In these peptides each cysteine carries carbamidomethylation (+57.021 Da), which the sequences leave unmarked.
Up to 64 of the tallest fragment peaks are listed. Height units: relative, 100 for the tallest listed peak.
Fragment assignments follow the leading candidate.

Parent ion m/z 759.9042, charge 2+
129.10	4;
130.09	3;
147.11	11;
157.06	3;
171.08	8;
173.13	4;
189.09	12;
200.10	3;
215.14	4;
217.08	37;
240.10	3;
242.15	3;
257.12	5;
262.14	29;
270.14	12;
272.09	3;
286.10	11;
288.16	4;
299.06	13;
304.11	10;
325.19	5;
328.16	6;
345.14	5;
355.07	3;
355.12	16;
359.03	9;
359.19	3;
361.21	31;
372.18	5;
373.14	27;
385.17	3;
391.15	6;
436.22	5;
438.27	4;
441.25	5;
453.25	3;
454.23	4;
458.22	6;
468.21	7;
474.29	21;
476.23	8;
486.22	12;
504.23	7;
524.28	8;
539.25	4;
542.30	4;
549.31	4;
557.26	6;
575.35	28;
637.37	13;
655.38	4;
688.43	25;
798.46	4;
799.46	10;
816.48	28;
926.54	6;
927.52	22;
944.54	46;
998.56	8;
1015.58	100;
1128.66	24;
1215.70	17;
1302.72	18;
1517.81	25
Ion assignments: 147.11 = y1 | 262.14 = y2 | 361.21 = y3 | 474.29 = y4 | 575.35 = y5 | 688.43 = y6 | 816.48 = y7 | 944.54 = y8 | 1015.58 = y9 | 1128.66 = y10 | 1215.70 = y11 | 1302.72 = y12 | 217.08 = b2 | 304.11 = b3 | 391.15 = b4 | 504.23 = b5 | 129.10 = y1-H2O | 130.09 = y1-NH3 | 799.46 = y7-NH3 | 926.54 = y8-H2O | 927.52 = y8-NH3 | 998.56 = y9-NH3 | 286.10 = b3-H2O | 373.14 = b4-H2O | 486.22 = b5-H2O | 557.26 = b6-H2O | 189.09 = a2 | 476.23 = a5 | 200.10 = AQ internal | 215.14 = LT internal | 242.15 = QL internal | 257.12 = QQ internal | 270.14 = SSL-H2O internal | 288.16 = SSL internal | 328.16 = AQQ internal | 359.19 = SSLA internal | 441.25 = LAQQ internal
Proposed peptide: TDSSLAQQLTIVDK
How sure: very high
Modifications: none; Monoisotopic mass: 1517.7937 Da; Error: +0.1 ppm; Matched intensity: 78%; Backbone bonds with an ion: 12 of 13; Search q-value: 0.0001; Organism: Trichoplusia ni; Order taken from the database: T1-D2

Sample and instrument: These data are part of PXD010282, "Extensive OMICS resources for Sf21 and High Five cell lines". The study's record names Spodoptera frugiperda and Trichoplusia ni. Recorded for this sample: strain: High Five; material: cells; extract: tryptic peptides, high pH reversed-phase prefractionated; method: MaxQuant Andromeda peak list, HCD FTMS. Peptides were produced with trypsin as the protease. Charge deconvolution was applied to those fragments whose charge was readable.